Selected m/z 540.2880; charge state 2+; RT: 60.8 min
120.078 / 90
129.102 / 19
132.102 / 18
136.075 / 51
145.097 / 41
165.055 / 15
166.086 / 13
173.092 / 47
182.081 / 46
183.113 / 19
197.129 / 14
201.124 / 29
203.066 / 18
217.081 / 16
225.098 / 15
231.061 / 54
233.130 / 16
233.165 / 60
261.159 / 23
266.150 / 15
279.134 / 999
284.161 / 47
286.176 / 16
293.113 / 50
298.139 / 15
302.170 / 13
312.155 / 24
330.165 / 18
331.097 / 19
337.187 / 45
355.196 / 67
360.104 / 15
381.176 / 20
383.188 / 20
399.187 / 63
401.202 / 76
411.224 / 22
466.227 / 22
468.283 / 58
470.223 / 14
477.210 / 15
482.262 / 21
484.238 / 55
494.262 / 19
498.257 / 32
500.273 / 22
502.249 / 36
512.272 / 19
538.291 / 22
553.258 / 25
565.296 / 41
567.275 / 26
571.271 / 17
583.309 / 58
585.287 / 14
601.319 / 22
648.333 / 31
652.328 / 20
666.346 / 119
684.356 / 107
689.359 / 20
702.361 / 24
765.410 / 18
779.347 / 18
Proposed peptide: TALDTVTVPY, probability 0.99
Modified residues: none | Calculated mass: 1078.5546 Da | Intensity explained: 58% | Bond coverage: 8 of 9 | From protein: Protein misato homolog 1 (MSTO1, Q9BUK6) | Species: Homo sapiens | Measured neutral mass: 1078.561 Da
Peak identities: 136.075 (Imm-Y), 145.097 (a2), 173.092 (b2), 182.081 (y1), 183.113 (int. TV-H2O), 197.129 (int. VP), 201.124 (int. TV), 217.081 (int. DT), 279.134 (y2), 284.161 (int. TVT-H2O), 286.176 (b3), 302.170 (int. TVT), 312.155 (int. LDT-H2O), 330.165 (int. LDT), 383.188 (b4-H2O), 401.202 (b4), 484.238 (b5-H2O), 502.249 (b5), 583.309 (b6-H2O), 601.319 (b6), 684.356 (b7-H2O), 702.361 (b7)

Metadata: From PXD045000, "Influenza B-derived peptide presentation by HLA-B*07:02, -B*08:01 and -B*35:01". Sampled organism(s): Homo sapiens. The spectra come from peptides that were not subjected to protease digestion. Mass spectrometer: Q Exactive.